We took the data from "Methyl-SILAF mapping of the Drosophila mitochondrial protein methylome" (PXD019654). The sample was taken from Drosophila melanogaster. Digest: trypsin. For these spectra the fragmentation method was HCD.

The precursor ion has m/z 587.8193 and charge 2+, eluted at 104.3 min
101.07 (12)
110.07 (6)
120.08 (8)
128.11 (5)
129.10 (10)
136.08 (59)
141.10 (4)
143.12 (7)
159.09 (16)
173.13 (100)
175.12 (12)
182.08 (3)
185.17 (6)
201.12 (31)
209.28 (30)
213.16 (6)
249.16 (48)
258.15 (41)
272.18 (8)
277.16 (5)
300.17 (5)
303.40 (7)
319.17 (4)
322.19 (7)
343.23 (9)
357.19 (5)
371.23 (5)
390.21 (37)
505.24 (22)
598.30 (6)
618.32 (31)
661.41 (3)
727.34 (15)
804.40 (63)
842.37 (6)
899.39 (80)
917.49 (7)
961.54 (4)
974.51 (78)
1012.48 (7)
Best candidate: TVGLWIDAGSR
How sure: very strong, 99%
Other contenders: none
Modifications: none; Matched intensity: 58%; Cleavages seen: 8 of 10; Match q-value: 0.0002; Protein: Mitochondrial-processing peptidase subunit beta (UQCR-C1, Q9VFF0); Organism: Drosophila melanogaster; Termini: one end was not made by the enzyme; Residues whose order the peaks leave open: T1-V2, G9-S10
Marked peaks: 175.12 [y_1+], 319.17 [y_3+], 390.21 [y_4+], 505.24 [y_5+], 618.32 [y_6+], 804.40 [y_7+], 917.49 [y_8+], 974.51 [y_9+], 201.12 [b_2+], 258.15 [b_3+], 371.23 [b_4+], 173.13 [a_2+], 343.23 [a_4+], 272.18 [internal LW-CO], 300.17 [internal LW], 357.19 [internal GLW], 159.09 [imm W]